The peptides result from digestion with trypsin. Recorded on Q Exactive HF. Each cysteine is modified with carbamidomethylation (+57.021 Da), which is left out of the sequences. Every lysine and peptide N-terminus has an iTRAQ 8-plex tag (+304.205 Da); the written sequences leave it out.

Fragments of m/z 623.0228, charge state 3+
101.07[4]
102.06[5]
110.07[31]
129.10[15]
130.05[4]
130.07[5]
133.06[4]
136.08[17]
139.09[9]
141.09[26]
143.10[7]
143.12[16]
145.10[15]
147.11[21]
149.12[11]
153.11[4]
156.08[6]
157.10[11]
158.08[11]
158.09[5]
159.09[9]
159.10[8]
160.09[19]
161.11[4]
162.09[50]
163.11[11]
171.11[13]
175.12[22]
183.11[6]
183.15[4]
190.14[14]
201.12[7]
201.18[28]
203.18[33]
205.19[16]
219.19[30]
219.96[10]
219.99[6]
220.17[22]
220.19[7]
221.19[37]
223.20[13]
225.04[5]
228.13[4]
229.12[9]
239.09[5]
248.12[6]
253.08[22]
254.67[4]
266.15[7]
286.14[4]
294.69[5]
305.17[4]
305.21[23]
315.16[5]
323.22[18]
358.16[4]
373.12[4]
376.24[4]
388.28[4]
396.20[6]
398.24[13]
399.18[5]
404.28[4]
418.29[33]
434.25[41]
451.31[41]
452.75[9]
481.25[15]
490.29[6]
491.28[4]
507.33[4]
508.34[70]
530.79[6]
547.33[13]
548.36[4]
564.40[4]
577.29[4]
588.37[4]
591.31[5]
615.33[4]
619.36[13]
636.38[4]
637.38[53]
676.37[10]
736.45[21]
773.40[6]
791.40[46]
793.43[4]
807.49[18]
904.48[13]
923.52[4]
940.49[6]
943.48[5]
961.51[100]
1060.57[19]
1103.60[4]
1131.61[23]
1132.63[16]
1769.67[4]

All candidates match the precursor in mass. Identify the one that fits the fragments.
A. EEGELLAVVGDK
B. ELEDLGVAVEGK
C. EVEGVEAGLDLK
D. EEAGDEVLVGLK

Pick B, ELEDLGVAVEGK.

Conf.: high
Fragment assignments: 451.31 -> y(1) | 508.34 -> y(2) | 254.67 -> y(2)++ | 637.38 -> y(3) | 736.45 -> y(4) | 807.49 -> y(5) | 434.25 -> b(1) | 547.33 -> b(2) | 676.37 -> b(3) | 791.40 -> b(4) | 904.48 -> b(5) | 961.51 -> b(6) | 1060.57 -> b(7) | 1131.61 -> b(8) | 619.36 -> y(3)-H2O | 773.40 -> b(4)-H2O | 943.48 -> b(6)-H2O | 228.13 -> int. GVA | 286.14 -> int. DLG | 358.16 -> int. LED | 102.06 -> imm(E)